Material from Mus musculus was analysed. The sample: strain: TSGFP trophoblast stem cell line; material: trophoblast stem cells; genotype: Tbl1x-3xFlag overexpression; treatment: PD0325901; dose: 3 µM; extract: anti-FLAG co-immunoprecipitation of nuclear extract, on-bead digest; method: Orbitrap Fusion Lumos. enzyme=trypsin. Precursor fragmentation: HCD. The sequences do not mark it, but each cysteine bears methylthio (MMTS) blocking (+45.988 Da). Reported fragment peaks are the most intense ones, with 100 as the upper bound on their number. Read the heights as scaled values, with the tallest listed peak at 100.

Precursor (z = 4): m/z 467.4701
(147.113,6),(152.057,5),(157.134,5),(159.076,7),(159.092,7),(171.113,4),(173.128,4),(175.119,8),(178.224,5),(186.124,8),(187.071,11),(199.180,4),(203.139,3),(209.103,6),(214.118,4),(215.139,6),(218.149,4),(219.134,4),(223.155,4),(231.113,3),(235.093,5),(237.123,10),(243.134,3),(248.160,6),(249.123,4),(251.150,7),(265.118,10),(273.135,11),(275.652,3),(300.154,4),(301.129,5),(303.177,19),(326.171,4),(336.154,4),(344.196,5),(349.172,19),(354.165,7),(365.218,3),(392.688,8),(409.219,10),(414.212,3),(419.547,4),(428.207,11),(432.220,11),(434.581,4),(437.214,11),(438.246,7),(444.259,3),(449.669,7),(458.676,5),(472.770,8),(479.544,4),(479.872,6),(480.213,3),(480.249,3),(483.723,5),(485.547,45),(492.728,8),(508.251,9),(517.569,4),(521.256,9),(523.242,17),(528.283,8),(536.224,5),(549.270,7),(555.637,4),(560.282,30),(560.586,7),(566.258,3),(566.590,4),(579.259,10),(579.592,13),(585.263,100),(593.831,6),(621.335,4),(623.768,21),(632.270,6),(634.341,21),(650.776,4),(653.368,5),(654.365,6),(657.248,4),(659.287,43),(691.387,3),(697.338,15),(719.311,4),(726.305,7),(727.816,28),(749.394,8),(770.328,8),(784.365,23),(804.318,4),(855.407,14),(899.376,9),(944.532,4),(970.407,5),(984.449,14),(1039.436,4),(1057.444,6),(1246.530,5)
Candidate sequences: {"IGELHACIEASHQEQR": "99%"}
Modifications: only the fixed ones
Theoretical neutral mass: 1865.8513 Da
Matched intensity: 60%
Bond coverage: 15 of 15
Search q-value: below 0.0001
Neutral mass: 1865.851 Da
Labelled peaks: y15^3 at 585.263, y12^3 at 485.547, y11^2 at 659.287, y4 at 560.282, y12^2 at 727.816, y6 at 784.365, y10^2 at 623.768, y5^2 at 349.172, y2 at 303.177, y13^3 at 523.242, y5 at 697.338, y7 at 855.407, y8 at 984.449, GE internal at 187.071, GELH internal at 437.214, y7^2 at 428.207, y3 at 432.220, y6^2 at 392.688, y1 at 175.119, y8^2 at 492.728, b7 at 770.328, y9^2 at 549.270, LH internal at 251.150, AS internal at 159.076, HA internal at 209.103, EL-CO internal at 215.139, y8-H2O^2 at 483.723, y10 at 1246.530, b2 at 171.113, b6 at 621.335, y14^3 13C at 566.590, y11-NH3^2 at 650.776, LH-CO internal at 223.155, b3 at 300.154, EL internal at 243.134, y14^3 at 566.258, b5^2 at 275.652, y3-H2O at 414.212